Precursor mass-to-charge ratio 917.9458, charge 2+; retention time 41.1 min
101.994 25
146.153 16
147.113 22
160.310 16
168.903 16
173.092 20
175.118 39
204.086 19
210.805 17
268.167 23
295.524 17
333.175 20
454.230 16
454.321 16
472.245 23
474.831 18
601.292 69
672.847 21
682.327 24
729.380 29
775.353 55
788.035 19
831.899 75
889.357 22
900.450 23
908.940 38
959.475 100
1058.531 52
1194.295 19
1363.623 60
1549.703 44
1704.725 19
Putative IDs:
1) ATLGESSMVTEKGPNGEK [firm]
Elemental formula: C75H127N21O30S
Cleavages seen: 9 of 17
What each peak is:
- y1, 147.113
- y3, 333.175
- y6, 601.292
- y7, 729.380
- y9, 959.475
- y10, 1058.531
- y13, 1363.623
- y13 2+, 682.327
- y15, 1549.703
- y15 2+, 775.353
- y16 2+, 831.899
- b2, 173.092
- b5, 472.245
- b3-H2O, 268.167
- b5-H2O, 454.230
- precursor-H2O 2+, 908.940

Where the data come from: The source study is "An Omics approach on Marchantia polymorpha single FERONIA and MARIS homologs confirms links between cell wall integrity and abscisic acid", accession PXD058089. Origin (species): Marchantia polymorpha. Experimental condition: run type: fraction series; material: thallus with rhizoids; pooled conditions: Tak-1, Tak-2, Mpfer-1, Mpmri-1; extract: strong cation exchange fractionation; fraction: SCX fraction 6. Protease for the digest: trypsin. The mass spectrometer used was Q Exactive Plus, with HCD as the fragmentation method.